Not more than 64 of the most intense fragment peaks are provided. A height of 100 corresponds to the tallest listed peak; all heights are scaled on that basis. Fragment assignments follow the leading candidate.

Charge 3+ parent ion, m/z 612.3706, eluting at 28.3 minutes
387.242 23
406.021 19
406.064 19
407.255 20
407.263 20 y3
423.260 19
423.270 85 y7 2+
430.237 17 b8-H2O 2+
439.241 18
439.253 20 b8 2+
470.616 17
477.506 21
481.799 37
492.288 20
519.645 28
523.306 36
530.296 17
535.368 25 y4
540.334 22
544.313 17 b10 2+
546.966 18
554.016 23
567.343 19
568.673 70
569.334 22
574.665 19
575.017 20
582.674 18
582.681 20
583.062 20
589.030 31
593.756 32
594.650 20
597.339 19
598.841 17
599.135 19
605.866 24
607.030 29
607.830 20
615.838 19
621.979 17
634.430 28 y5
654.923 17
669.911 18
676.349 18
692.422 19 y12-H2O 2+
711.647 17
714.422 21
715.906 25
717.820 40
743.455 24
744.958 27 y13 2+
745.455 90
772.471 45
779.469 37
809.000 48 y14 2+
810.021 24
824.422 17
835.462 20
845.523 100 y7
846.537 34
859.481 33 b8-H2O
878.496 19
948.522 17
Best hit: AFKSRISSLPNVKKFL (confidence 0.99)
Modified residues: none | Elemental formula: C86H143N23O21 | Theoretical neutral mass: 1834.0829 Da | Mass error: +3.9 ppm | Residues whose order the peaks leave open: A1-F2, S4-S8, K14-L16

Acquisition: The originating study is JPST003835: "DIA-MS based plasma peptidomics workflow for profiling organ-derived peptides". Taxon: Mus musculus. Conditions of this sample: material: liver; extract: endogenous peptide extract. Protease treatment was omitted before the peptides were measured. Source instrument: timsTOF HT.